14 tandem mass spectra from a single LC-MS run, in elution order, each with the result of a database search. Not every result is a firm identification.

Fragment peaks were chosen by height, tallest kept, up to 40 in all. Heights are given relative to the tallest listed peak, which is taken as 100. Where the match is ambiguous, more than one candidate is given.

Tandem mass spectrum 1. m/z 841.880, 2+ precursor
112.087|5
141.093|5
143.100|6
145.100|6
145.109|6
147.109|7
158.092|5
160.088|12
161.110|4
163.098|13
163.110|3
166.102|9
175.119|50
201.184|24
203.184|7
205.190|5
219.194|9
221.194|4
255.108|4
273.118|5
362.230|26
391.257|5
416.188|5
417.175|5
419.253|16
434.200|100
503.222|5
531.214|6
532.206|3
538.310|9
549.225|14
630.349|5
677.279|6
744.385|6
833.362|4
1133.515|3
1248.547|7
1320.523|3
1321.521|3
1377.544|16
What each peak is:
y1 +R	175.12
y4 +GSD	434.20
y5 +N[+0.9840]	549.23
y7 +GA	677.28
y13	1320.52
b1 +[+304.2054]-G	362.23
b2 +G	419.25
b4 +PN	630.35
b5 +N	744.39
b9	1133.52
b10 +N[+0.9840]	1248.55
y1-NH3	158.09
y2-NH3	273.12
y4-H2O	416.19
y4-NH3	417.18
y5-H2O	531.21
y5-NH3	532.21
a2	391.26
immonium R-NH3	112.09
y13 isotope	1321.52
Best hit: [+304.2054]-GGPNNC[+57.0215]TGAN[+0.9840]GSDR via the M+1 peak
Match confidence: 0.90

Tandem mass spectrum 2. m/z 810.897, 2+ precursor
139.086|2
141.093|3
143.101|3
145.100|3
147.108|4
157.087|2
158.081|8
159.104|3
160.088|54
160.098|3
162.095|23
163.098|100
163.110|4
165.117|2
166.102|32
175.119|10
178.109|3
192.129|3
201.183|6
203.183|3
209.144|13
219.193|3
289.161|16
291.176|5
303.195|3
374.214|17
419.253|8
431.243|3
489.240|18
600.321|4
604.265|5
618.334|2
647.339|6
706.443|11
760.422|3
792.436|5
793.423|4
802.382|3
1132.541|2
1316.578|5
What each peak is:
y1 +R	175.12
y3 +AQ	374.21
y4 +D	489.24
y5 +N[+0.9840]	604.27
b1 +[+304.2054]-N	419.25
b3 +NN	647.34
b4 +I	760.42
b7 +QQ[+0.9840]N[+0.9840]	1132.54
precursor-NH3 2+	802.38
Best hit: [+304.2054]-NNNIQQ[+0.9840]N[+0.9840]DAQR
Match confidence: 0.60
Other contenders: [+304.2054]-NNNIQ[+0.9840]QN[+0.9840]DAQR (confidence 0.40)
Localization is not certain.

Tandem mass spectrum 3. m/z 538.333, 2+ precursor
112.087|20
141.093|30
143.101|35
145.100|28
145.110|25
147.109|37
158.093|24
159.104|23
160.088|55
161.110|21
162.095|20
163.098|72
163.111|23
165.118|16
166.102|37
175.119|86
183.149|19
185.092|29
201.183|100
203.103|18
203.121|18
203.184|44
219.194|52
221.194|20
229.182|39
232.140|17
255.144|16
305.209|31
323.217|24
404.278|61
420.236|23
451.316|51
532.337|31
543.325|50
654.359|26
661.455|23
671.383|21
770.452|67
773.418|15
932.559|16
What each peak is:
y1 +R	175.12
y2 +G	232.14
y5 +PTI	543.33
y6 +Q	671.38
b1 +[+304.2054]-V	404.28
b2 +Q	532.34
y1-NH3	158.09
y6-NH3	654.36
immonium R-NH3	112.09
Best hit: [+304.2054]-VQPTIGR via the M+1 peak
Match confidence: 0.95

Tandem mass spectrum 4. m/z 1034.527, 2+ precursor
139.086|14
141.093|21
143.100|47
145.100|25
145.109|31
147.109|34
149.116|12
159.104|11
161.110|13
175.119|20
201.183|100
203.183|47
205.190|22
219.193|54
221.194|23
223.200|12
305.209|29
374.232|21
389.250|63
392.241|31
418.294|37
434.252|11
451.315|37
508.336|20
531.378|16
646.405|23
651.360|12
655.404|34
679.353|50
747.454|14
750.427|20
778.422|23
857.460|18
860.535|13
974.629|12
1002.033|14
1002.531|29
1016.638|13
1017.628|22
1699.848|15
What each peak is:
y1 +K[+304.2054]	451.32
y2 +G	508.34
y3 +F	655.40
y5 +SD	857.46
b1 +[+304.2054]-S	392.24
b4 +TGE	679.35
b5 +V	778.42
a4	651.36
a5	750.43
intact tag	305.21
Best hit: [+304.2054]-STGEVM[+15.9949]GIDSDFGK[+304.2054] via the M+1 peak
Match confidence: 0.99

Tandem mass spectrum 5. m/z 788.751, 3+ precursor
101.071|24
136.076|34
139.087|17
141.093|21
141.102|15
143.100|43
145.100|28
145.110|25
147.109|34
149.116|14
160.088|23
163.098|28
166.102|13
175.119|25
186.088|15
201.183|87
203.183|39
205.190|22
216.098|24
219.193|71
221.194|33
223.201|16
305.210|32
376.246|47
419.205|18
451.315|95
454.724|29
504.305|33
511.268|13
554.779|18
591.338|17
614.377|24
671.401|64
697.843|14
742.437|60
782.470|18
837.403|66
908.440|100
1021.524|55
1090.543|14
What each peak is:
y1 +K[+304.2054]	451.32
y2 +Y	614.38
y3 +G	671.40
y4 +A	742.44
b1 +[+304.2054]-A	376.25
b2 +Q	504.31
b3 +S	591.34
b5 +MD	837.40
b6 +A	908.44
b7 +L	1021.52
b8-H2O	1090.54
int AN	186.09
int QS	216.10
immonium Q	101.07
immonium Y	136.08
intact tag	305.21
Best hit: [+304.2054]-AQSMDALSSQANLAGYK[+304.2054] via the M+1 peak
Match confidence: 0.95

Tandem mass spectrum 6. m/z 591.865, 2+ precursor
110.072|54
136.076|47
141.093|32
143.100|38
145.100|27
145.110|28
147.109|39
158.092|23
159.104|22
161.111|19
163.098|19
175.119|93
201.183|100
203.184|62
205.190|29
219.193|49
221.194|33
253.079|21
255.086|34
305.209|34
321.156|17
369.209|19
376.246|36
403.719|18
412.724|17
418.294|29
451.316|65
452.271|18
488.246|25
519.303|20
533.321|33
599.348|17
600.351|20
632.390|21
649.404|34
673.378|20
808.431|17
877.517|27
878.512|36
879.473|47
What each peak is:
y1 +R	175.12
y5	649.40
b1 +[+304.2054]-L	418.29
b2 +D	533.32
b3 +V	632.39
y1-NH3	158.09
y2-NH3	321.16
immonium Y	136.08
intact tag	305.21
Best hit: [+304.2054]-LDVIVYR via the M+1 peak
Match confidence: 0.90

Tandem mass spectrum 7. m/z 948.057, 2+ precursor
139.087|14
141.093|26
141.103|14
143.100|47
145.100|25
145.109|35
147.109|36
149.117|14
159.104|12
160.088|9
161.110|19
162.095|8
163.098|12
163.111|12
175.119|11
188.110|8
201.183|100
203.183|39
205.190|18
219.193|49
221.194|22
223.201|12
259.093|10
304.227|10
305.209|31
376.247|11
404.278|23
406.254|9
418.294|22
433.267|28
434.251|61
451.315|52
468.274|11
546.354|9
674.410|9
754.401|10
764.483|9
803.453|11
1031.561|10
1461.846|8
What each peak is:
y1 +K[+304.2054]	451.32
y4 +ELA	764.48
y10	1461.85
b1 +[+304.2054]-Q	433.27
b2 +L	546.35
b3 +Q	674.41
b4 +E	803.45
b6 +VE	1031.56
intact tag	305.21
Best hit: [+304.2054]-QLQEVEVELAK[+304.2054] via the M+1 peak
Match confidence: 0.99

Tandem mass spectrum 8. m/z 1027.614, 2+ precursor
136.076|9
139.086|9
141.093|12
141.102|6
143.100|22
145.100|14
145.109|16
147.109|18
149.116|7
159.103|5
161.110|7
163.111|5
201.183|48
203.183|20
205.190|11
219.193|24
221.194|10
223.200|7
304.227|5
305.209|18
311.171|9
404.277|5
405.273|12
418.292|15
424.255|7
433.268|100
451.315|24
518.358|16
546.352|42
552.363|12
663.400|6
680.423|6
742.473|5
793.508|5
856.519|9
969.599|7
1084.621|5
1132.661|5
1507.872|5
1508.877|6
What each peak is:
y1 +K[+304.2054]	451.32
y2 +T	552.36
y3 +Q	680.42
y4 +I	793.51
y6 +YQ	1084.62
y10	1507.87
b1 +[+304.2054]-Q	433.27
b2 +L	546.35
b4 +PV	742.47
b5 +N	856.52
b6 +L	969.60
b7 +Y	1132.66
y3-NH3	663.40
a1	405.27
a2	518.36
int PVN	311.17
int LPVN	424.26
immonium Y	136.08
intact tag	305.21
y10 isotope	1508.88
Best hit: [+304.2054]-QLPVNLYQIQTK[+304.2054] via the M+1 peak
Match confidence: 0.99

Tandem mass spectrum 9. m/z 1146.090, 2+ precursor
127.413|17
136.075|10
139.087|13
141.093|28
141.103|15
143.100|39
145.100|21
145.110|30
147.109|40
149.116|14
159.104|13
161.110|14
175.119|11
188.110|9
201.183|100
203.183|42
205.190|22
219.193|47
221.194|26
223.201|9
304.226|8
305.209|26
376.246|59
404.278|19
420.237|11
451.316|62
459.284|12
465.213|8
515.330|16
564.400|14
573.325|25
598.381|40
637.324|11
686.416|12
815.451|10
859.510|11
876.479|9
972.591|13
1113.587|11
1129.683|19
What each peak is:
y1 +K[+304.2054]	451.32
y2 +F	598.38
y4 +YD	876.48
b1 +[+304.2054]-A	376.25
b3 +M[+15.9949]N	637.32
b2-CH4SO	459.28
b3-CH4SO	573.33
b5-CH4SO	815.45
immonium Y	136.08
intact tag	305.21
Best hit: [+304.2054]-AM[+15.9949]NLETGGTAFYDFK[+304.2054] via the M+2 peak
Match confidence: 0.65

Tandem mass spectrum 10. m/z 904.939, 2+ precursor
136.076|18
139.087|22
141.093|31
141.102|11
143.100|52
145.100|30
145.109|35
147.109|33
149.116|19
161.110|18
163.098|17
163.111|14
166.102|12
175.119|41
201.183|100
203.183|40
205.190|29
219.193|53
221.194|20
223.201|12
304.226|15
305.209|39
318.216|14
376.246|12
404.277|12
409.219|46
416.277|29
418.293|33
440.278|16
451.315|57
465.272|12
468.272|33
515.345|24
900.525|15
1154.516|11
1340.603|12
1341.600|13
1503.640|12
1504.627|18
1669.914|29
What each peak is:
y1 +R	175.12
y3 +YA	409.22
y10	1154.52
y11 +W	1340.60
b1 +[+304.2054]-Y	468.27
a1	440.28
immonium Y	136.08
y11 isotope	1341.60
Best hit: [+304.2054]-YWGQGTWTDYAR via the M+1 peak
Match confidence: 0.75

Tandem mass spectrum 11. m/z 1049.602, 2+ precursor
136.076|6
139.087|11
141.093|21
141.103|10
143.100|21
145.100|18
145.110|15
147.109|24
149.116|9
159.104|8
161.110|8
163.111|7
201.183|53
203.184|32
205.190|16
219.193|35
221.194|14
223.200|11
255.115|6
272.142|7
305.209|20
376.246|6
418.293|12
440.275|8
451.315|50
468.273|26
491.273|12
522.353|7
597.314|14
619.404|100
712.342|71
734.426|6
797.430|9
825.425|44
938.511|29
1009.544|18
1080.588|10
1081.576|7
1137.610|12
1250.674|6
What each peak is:
y1 +K[+304.2054]	451.32
y2 +A	522.35
y3 +P	619.40
y4 +D	734.43
b1 +[+304.2054]-Y	468.27
b2 +E	597.31
b3 +D	712.34
b4 +L	825.43
b5 +I	938.51
b6 +A	1009.54
b7 +A	1080.59
b8 +G	1137.61
a1	440.28
a4	797.43
immonium Y	136.08
intact tag	305.21
Best hit: [+304.2054]-YEDLIAAGIIDPAK[+304.2054] via the M+1 peak
Match confidence: 0.99

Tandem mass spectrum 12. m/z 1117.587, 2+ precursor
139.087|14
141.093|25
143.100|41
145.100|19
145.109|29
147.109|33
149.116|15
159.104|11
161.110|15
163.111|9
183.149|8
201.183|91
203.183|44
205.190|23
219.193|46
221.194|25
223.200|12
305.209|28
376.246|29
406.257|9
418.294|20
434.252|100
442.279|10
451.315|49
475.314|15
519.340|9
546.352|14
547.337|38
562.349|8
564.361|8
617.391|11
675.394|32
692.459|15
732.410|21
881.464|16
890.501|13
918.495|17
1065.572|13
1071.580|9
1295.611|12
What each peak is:
y1 +K[+304.2054]	451.32
y3 +LQ	692.46
b1 +[+304.2054]-E	434.25
b2 +L	547.34
b3 +Q	675.39
b4 +G	732.41
b5 +W	918.50
b6 +F	1065.57
y2-NH3	562.35
a1	406.26
a2	519.34
a5	890.50
intact tag	305.21
Best hit: [+304.2054]-ELQGWFTMEDLQK[+304.2054] via the M+1 peak
Match confidence: 0.99

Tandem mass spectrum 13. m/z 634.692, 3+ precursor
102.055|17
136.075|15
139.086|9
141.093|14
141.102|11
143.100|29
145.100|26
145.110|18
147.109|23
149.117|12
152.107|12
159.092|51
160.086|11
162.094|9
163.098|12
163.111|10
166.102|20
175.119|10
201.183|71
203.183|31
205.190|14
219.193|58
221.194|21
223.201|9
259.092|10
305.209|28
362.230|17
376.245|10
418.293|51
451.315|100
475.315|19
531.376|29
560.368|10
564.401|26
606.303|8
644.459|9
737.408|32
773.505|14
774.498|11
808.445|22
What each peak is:
y1 +K[+304.2054]	451.32
y2 +L	564.40
b1 +[+304.2054]-G	362.23
b2 +L	475.32
b4 +FD	737.41
b5 +A	808.45
immonium W	159.09
intact tag	305.21
Best hit: [+304.2054]-GLFDALDDWLK[+304.2054] via the M+1 peak
Match confidence: 0.99

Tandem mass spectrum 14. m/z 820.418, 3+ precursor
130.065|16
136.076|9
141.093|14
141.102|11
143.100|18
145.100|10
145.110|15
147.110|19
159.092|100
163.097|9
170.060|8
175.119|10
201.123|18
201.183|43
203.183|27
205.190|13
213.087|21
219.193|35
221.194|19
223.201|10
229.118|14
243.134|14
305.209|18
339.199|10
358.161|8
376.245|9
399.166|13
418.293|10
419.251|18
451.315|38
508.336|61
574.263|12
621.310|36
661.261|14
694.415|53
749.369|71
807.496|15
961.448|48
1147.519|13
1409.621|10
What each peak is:
y1 +K[+304.2054]	451.32
y2 +G	508.34
y3 +W	694.42
y4 +I	807.50
b1 +[+304.2054]-N	419.25
b3 +SD	621.31
b4 +Q	749.37
b6 +PD	961.45
b7 +W	1147.52
b9 +FD	1409.62
y3-NH3 2+	339.20
int DL-CO	201.12
int PD	213.09
int DL	229.12
int LE	243.13
int DLE	358.16
int PDW	399.17
int PDWFD	661.26
immonium W	159.09
intact tag	305.21
Best hit: [+304.2054]-NSDQPDWFDLEIWGK[+304.2054] via the M+1 peak
Match confidence: 0.99

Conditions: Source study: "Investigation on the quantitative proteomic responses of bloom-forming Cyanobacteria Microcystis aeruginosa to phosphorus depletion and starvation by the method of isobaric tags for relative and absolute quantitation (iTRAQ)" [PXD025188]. The biological material was derived from Microcystis aeruginosa. The sample: strain: FACHB-905; material: cells; medium: BG-11 with varied phosphorus; time: 7 days; mixed conditions: phosphorus 5.4 mg/L (2 replicates), 0.054 mg/L (3 replicates), 0 mg/L (3 replicates); fraction: SCX fraction 5. Proteolysis: trypsin. The peptide ions were fragmented by HCD; the mass spectrometer was Q Exactive HF.